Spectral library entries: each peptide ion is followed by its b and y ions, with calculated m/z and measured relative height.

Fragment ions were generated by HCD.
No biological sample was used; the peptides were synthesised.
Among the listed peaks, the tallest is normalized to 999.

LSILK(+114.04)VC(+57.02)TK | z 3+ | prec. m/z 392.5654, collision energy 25
147.113: 200 <y1>
201.123: 789 <b2>
248.160: 150 <y2>
314.207: 150 <b3>
375.202: 260 <y5 2+>
408.191: 609 <y3>
427.292: 60 <b4>
431.744: 979 <y6 2+>
488.286: 350 <y7 2+>
507.260: 999 <y4>
531.802: 460 <y8 2+>
749.397: 799 <y5>
862.482: 849 <y6>

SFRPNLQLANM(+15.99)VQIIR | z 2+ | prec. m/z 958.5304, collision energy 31
175.119: 908 <y1>
235.108: 182 <b2>
288.203: 182 <y2>
391.209: 999 <b3>
529.346: 91 <y4>
644.827: 182 <b11 2+>
843.447: 91 <b7>
956.531: 182 <b8>
960.530: 182 <y8>
1027.568: 91 <b9>
1141.611: 91 <b10>
1525.852: 182 <y13>

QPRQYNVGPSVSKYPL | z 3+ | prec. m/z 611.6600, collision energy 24
132.102: 80 <y1>
226.119: 20 <b2>
229.155: 999 <y2>
392.218: 150 <y3>
394.196: 270 <b6 2+>
443.730: 170 <b7 2+>
445.753: 949 <y8 2+>
472.241: 260 <b8 2+>
474.263: 380 <y9 2+>
510.278: 40 <b4>
520.313: 60 <y4>
520.767: 40 <b9 2+>
523.798: 20 <y10 2+>
607.345: 320 <y5>
657.333: 50 <b12 2+>
662.351: 290 <y12 2+>
673.342: 50 <b5>
706.413: 90 <y6>
721.381: 40 <b13 2+>
787.385: 240 <b6>
793.445: 180 <y7>
802.913: 270 <b14 2+>
851.439: 30 <b15 2+>
852.957: 30 <y15 2+>
886.453: 360 <b7>
890.498: 440 <y8>
943.474: 440 <b8>
947.520: 340 <y9>